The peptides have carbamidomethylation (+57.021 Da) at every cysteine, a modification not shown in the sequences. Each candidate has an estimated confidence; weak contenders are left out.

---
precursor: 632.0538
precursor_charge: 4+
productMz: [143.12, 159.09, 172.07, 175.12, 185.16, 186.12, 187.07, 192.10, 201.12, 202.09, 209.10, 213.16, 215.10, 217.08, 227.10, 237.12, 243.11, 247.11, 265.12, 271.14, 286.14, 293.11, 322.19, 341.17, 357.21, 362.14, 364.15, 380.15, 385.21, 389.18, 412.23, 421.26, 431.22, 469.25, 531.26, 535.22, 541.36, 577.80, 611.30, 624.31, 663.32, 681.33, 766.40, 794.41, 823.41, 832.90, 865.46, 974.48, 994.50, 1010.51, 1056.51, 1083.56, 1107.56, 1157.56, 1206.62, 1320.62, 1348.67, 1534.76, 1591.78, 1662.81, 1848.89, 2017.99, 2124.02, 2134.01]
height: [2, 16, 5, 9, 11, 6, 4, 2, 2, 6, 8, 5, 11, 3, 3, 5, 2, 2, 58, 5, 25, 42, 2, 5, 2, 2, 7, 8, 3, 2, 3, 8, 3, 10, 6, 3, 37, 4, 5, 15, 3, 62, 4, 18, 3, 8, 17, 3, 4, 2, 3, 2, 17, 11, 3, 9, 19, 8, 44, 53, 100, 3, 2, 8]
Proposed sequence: YEVDAVWAGWGHASENPDLPRR
Chance of being right: 0.99
Competing matches: none found
Elemental formula: C113H161N33O34; Calculated monoisotopic mass: 2524.1884 Da; Error: -0.9 ppm; Source protein: Acetyl-CoA carboxylase (pod-2, H2L0M0); Location: 242-263; Species: Caenorhabditis elegans; Observed mass: 2524.186 Da; Residues whose order the peaks leave open: Y1-E2, D4-A5, S14-D18, L19-R21
Peak labels: 159.09 (immonium W); 175.12 (y(1)); 187.07 (DA internal); 209.10 (HA internal); 215.10 (VD internal); 217.08 (SE internal); 265.12 (a(2)); 286.14 (VDA internal); 293.11 (b(2)); 385.21 (VDAV internal); 431.22 (y(11)+++); 531.26 (y(14)+++); 541.36 (y(4)); 577.80 (y(10)++); 823.41 (y(15)-NH3++); 974.48 (y(17)++); 1083.56 (y(9)); 1348.67 (y(12)); 1534.76 (y(13)); 1591.78 (y(14)); 1662.81 (y(15)); 1848.89 (y(16)); 2134.01 (y(19))

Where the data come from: Organism of origin: Caenorhabditis elegans. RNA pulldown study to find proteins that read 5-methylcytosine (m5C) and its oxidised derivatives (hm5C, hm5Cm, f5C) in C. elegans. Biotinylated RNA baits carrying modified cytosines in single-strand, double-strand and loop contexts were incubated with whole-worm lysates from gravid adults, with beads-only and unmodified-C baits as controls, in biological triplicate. Sample conditions: material: whole worm lysate, RNA bait pulldown; time: gravid adult; medium: NGM plates with E. coli HB101. Cleaved with trypsin. Data were collected on Q Exactive. These are deconvoluted peaks, so an ion of higher charge, the precursor included, can appear at its 1+ m/z.